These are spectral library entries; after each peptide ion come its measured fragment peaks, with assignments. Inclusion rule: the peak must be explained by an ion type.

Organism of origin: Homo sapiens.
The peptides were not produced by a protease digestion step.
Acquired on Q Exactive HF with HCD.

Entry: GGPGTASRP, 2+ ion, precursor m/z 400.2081
112.088 -> I=43 [imm R-NH3]
115.051 -> I=55 [b2]
116.071 -> I=94 [y1]
127.087 -> I=202 [int. GP-CO]
141.066 -> I=15 [int. GT-H2O]
145.098 -> I=19 [int. TA-CO]
155.082 -> I=252 [int. GP]
159.077 -> I=38 [int. GT]
173.093 -> I=32 [int. TA]
184.109 -> I=20 [a3]
194.093 -> I=47 [b3-H2O]
212.104 -> I=110 [b3]
238.119 -> I=70 [int. PGT-H2O]
241.130 -> I=25 [a4]
244.141 -> I=20 [int. SR]
251.115 -> I=14 [b4-H2O]
255.146 -> I=54 [y2-NH3]
256.130 -> I=48 [int. PGT]
257.143 -> I=63 [y5-H2O^2]
269.125 -> I=39 [b4]
272.173 -> I=36 [y2]
285.654 -> I=156 [y6-H2O^2]
315.178 -> I=44 [int. ASR]
317.146 -> I=14 [int. GTAS]
334.181 -> I=335 [y7-H2O^2]
342.178 -> I=18 [y3-NH3]
343.186 -> I=156 [y7^2]
352.163 -> I=26 [b5-H2O]
359.205 -> I=150 [y3]
362.691 -> I=30 [y8-H2O^2]
391.203 -> I=22 [p-H2O^2]
413.214 -> I=12 [y4-NH3]
416.226 -> I=38 [int. TASR]
430.242 -> I=335 [y4]
513.280 -> I=34 [y5-H2O]
531.290 -> I=366 [y5]
570.301 -> I=413 [y6-H2O]
588.312 -> I=1000 [y6]
667.356 -> I=26 [y7-H2O]
685.365 -> I=53 [y7]
Confidence in the match: very strong, 99%

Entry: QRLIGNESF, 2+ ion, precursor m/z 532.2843
101.072 -> I=54 [a1]
102.056 -> I=306 [imm E]
112.088 -> I=51 [imm R-NH3]
120.081 -> I=1000 [imm F]
166.087 -> I=725 [y1]
235.108 -> I=85 [y2-H2O]
253.119 -> I=225 [y2]
268.141 -> I=166 [b2-NH3]
285.168 -> I=152 [b2]
332.700 -> I=45 [b6-H2O^2]
370.258 -> I=68 [a3]
381.225 -> I=89 [b3-NH3]
398.253 -> I=93 [b3]
483.342 -> I=112 [a4]
494.310 -> I=80 [b4-NH3]
511.338 -> I=148 [b4]
551.333 -> I=46 [b5-NH3]
568.359 -> I=153 [b5]
654.409 -> I=60 [a6]
664.391 -> I=76 [b6-H2O]
665.376 -> I=109 [b6-NH3]
682.402 -> I=235 [b6]
783.450 -> I=336 [a7]
794.422 -> I=48 [b7-NH3]
811.447 -> I=161 [b7]
870.480 -> I=103 [a8]
880.467 -> I=44 [b8-H2O]
898.481 -> I=41 [b8]
Confidence in the match: very strong, 99%

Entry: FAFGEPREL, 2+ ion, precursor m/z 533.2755
102.056 -> I=19 [imm E]
120.081 -> I=1000 [imm F]
191.119 -> I=291 [a2]
219.114 -> I=119 [b2]
366.179 -> I=19 [b3]
400.221 -> I=23 [y3-NH3]
405.193 -> I=37 [b4-H2O]
417.246 -> I=14 [y3]
423.202 -> I=19 [b4]
497.272 -> I=61 [y4-NH3]
514.300 -> I=330 [y4]
643.343 -> I=21 [y5]
700.365 -> I=167 [y6]
847.435 -> I=168 [y7]
918.467 -> I=51 [y8]
Confidence in the match: very strong, 99%